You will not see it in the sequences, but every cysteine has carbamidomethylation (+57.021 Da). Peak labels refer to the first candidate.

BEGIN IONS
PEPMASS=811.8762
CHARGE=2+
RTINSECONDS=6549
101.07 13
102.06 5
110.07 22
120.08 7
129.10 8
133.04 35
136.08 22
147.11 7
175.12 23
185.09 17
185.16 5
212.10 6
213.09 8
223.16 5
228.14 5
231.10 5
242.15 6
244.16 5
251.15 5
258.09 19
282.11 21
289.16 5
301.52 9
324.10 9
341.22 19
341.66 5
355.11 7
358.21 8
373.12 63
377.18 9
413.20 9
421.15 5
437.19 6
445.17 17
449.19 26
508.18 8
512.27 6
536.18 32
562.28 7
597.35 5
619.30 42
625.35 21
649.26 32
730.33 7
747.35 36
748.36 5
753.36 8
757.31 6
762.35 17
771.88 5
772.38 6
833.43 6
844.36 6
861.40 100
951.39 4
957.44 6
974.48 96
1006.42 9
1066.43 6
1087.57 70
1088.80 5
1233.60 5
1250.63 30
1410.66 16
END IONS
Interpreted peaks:
  101.07 imm Q
  133.04 imm C(cam)
  136.08 imm Y
  175.12 y_1
  185.09 a_2
  213.09 b_2
  228.14 internal LN
  258.09 internal PC
  289.16 y_2
  324.10 internal CY
  341.22 internal LLN
  355.11 b_3-H2O
  373.12 b_3
  421.15 internal PCY
  449.19 y_3
  508.18 a_4
  536.18 b_4
  562.28 y_4
  619.30 y_5
  649.26 b_5
  730.33 y_6-NH3
  747.35 y_6
  762.35 b_6
  844.36 y_7-NH3
  861.40 y_7
  957.44 y_8-NH3
  974.48 y_8
  1087.57 y_9
  1233.60 y_10-NH3
  1250.63 y_10
  1410.66 y_11
Interpretation: DPCYLLNQGICNR
Reliability: confident
Modified residues: only the fixed ones; Molecular formula: C67H107N21O22S2; Mass error: +2.3 ppm; Cleavages seen: 11 of 12; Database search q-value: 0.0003; Source protein: TSC22 domain family member 3 (A0A8V0YP46); Order taken from the database: D1-P2

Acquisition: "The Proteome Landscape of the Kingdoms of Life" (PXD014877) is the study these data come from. Experimental condition: organism: Gallus gallus; fraction: high-pH fraction 7. The proteins underwent trypsin digestion. For these measurements the instrument was Q Exactive and fragmentation was done by HCD.